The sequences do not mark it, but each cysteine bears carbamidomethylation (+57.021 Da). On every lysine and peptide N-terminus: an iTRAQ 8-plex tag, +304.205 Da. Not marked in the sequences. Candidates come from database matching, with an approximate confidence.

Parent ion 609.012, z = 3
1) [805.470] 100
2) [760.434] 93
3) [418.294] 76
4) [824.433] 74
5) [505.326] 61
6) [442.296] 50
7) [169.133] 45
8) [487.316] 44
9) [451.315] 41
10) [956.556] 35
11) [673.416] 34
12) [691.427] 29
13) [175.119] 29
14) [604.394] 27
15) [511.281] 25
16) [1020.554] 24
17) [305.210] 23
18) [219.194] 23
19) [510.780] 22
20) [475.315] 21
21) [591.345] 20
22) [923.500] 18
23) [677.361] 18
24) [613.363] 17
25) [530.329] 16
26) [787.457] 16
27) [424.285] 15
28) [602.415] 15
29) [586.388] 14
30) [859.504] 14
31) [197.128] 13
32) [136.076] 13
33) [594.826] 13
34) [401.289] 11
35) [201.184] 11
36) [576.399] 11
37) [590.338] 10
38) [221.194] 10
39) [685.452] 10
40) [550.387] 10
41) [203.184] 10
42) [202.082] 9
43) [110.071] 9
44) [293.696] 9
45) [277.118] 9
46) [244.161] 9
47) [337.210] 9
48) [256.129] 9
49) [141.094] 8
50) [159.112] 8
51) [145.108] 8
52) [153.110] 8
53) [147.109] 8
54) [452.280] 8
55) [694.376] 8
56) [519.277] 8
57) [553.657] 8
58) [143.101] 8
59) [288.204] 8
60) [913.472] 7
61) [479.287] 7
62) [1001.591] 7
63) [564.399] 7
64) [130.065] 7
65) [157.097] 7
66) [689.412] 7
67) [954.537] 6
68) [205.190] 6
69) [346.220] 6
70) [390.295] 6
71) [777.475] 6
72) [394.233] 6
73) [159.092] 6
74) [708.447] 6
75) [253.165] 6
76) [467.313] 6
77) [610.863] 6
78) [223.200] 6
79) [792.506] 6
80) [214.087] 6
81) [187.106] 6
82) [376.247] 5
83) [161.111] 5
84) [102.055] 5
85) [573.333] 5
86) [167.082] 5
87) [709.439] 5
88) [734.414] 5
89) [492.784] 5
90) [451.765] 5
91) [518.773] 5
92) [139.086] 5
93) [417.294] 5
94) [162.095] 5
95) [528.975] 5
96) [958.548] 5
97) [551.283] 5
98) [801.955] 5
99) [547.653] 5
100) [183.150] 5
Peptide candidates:
1. ISVSNPVFM(+15.99)ELIR | 99%
Mods: oxidation on M9
Formula: C75[13C]7H137N20[15N]O23S
Monoisotopic mass: 1824.0122 Da
Backbone bonds with an ion: 12 of 12
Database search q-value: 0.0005
Source protein: Lon N-terminal domain-containing protein (PTTT1_LOCUS33411, A0A8J9S8W6)
Residues the ladder does not order: none
Fragment assignments:
- 805.47: b5
- 760.43: y6-CH4SO
- 418.29: b1
- 824.43: y6
- 505.33: b2
- 169.13: int. PV-CO
- 487.32: b2-H2O
- 956.56: y8-CH4SO
- 673.42: b4-H2O
- 691.43: b4
- 175.12: y1
- 604.39: b3
- 511.28: y8++ iso1
- 1020.55: y8
- 305.21: cleaved tag
- 510.78: y8++
- 923.50: y7
- 677.36: y5
- 613.36: y5-CH4SO
- 530.33: y4
- 787.46: b5-H2O
- 586.39: b3-H2O
- 859.50: y7-CH4SO
- 197.13: int. PV
- 401.29: y3
- 576.40: a3
- 202.08: int. SN
- 159.11: int. SV-CO
- 288.20: y2
- 1001.59: b7
- 777.48: a5
- 187.11: int. SV
- 102.06: immonium E

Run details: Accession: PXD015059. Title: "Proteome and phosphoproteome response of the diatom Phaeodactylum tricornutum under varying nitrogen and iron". The biological material was derived from Phaeodactylum tricornutum. Proteolysis was carried out with trypsin. Instrument of acquisition: LTQ Orbitrap Velos.